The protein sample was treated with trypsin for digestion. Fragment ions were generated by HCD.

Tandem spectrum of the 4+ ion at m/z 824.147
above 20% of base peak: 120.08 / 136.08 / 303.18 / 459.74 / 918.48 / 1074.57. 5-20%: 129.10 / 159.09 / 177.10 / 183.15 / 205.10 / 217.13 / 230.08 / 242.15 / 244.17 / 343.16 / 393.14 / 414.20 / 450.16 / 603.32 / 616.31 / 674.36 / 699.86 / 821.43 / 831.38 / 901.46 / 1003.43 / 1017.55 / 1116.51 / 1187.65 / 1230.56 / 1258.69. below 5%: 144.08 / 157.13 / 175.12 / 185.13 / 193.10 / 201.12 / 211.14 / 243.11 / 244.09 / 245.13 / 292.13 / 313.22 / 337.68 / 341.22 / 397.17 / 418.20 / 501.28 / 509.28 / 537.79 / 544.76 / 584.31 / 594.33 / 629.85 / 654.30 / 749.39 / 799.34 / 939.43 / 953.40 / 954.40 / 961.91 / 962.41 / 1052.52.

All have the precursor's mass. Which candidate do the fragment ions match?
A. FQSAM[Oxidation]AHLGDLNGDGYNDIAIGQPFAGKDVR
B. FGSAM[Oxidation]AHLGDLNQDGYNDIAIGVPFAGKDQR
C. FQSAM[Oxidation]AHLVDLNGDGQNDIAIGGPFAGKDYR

B, sequence FGSAM[Oxidation]AHLGDLNQDGYNDIAIGVPFAGKDQR.

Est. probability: 0.99
Marked peaks: 120.08 [imm(F)]; 136.08 [imm(Y)]; 157.13 [internal IA-CO]; 175.12 [y1]; 177.10 [a2]; 185.13 [internal IA]; 205.10 [b2]; 217.13 [internal PF-CO]; 230.08 [internal ND]; 242.15 [internal AIG]; 243.11 [internal NQ]; 244.09 [internal QD]; 245.13 [internal PF]; 292.13 [b3]; 303.18 [y2]; 337.68 [y6 2+]; 341.22 [internal AIGV]; 343.16 [internal DLN]; 393.14 [internal YND]; 414.20 [internal NDIA]; 418.20 [y3]; 450.16 [internal DGYN]; 459.74 [y8 2+]; 501.28 [internal PFAGK]; 509.28 [y9 2+]; 537.79 [y10 2+]; 594.33 [y11 2+]; 603.32 [y5]; 616.31 [internal PFAGKD]; 629.85 [y12 2+]; 654.30 [b7-CH4SO]; 674.36 [y6]; 821.43 [y7]; 831.38 [b8]; 901.46 [y8-NH3]; 918.48 [y8]; 939.43 [b10-CH4SO]; 961.91 [b18 2+]; 962.41 [b18 2+ 13C]; 1003.43 [b10]; 1017.55 [y9]; 1052.52 [b11-CH4SO]; 1074.57 [y10]; 1116.51 [b11]; 1187.65 [y11]; 1230.56 [b12]; 1258.69 [y12]